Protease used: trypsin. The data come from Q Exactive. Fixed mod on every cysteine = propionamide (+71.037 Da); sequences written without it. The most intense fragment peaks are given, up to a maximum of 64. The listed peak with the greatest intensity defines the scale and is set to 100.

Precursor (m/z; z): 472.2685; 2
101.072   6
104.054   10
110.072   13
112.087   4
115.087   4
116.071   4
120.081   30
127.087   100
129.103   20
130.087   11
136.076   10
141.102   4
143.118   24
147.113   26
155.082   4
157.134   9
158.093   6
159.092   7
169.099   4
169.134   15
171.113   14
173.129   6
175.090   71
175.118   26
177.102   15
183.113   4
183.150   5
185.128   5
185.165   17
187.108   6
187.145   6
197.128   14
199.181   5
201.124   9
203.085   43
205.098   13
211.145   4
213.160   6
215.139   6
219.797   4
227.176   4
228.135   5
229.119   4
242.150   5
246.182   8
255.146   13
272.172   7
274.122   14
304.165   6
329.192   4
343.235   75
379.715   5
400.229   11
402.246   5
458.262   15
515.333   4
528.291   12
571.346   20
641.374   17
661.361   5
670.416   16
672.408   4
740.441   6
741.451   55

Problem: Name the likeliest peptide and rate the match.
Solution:
* AMAVLDPVK (firm)

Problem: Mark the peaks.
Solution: immonium M = 104.054; y1-H2O = 129.103; y1-NH3 = 130.087; int AV-CO = 143.118; y1 = 147.113; int PV-CO = 169.134; int AV = 171.113; a2 = 175.090; int VL-CO = 185.165; int PV = 197.128; int LD-CO = 201.124; b2 = 203.085; int VL = 213.160; int LD = 229.119; y2 = 246.182; b3 = 274.122; y3 = 343.235; y4 = 458.262; y5 = 571.346; y6 = 670.416; y7 = 741.451

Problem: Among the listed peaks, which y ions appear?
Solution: y1, y2, y3, y4, y5, y6 and y7.

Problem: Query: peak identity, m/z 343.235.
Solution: m/z: 343.235 | Ion: y3 | Description: the last 3 residues (PVK), charge 1+

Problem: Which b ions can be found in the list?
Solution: b2 and b3.